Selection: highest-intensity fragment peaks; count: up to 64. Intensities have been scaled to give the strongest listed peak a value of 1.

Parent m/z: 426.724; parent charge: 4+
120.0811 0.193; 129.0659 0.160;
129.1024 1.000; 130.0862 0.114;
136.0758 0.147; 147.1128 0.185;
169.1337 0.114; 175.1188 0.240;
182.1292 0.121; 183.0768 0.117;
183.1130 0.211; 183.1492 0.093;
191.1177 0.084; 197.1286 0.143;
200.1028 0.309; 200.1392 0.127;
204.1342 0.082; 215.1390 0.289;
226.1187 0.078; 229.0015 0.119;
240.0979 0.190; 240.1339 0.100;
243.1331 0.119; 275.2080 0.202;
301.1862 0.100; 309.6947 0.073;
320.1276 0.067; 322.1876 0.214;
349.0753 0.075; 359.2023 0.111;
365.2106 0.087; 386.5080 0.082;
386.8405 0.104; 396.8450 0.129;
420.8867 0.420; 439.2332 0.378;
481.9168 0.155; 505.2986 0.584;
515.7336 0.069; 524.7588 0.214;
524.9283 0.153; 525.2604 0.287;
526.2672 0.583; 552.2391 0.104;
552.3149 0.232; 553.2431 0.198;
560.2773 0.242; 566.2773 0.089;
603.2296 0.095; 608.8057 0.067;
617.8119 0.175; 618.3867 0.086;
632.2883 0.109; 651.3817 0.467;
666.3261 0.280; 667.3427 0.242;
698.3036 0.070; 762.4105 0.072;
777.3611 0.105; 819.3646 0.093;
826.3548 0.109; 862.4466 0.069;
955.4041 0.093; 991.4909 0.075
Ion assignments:
mz,ion
147.1128,y1 +K
275.2080,y2 +K
505.2986,y4 +TE
618.3867,y5 +I
309.6947,y5 2+
862.4466,y7 +DE
991.4909,y8 +E
617.8119,y10 2+ +DK
667.3427,y11 2+ +V
243.1331,b2 +IE
129.1024,y1-H2O
130.0862,y1-NH3
301.1862,y5-NH3 2+
365.2106,y6-H2O 2+
608.8057,y10-H2O 2+
215.1390,a2
Sequence: IEQVDKEDEITEKK - 0.99
Monoisotopic mass: 1702.8625 Da
Explained intensity: 30%
Cleavages seen: 9 of 13
Measured neutral mass: 1702.867 Da

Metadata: The sample is from Homo sapiens. Recorded for this sample: strain: HEK293T; material: cells. Protease: trypsin. Fragmentation method: HCD.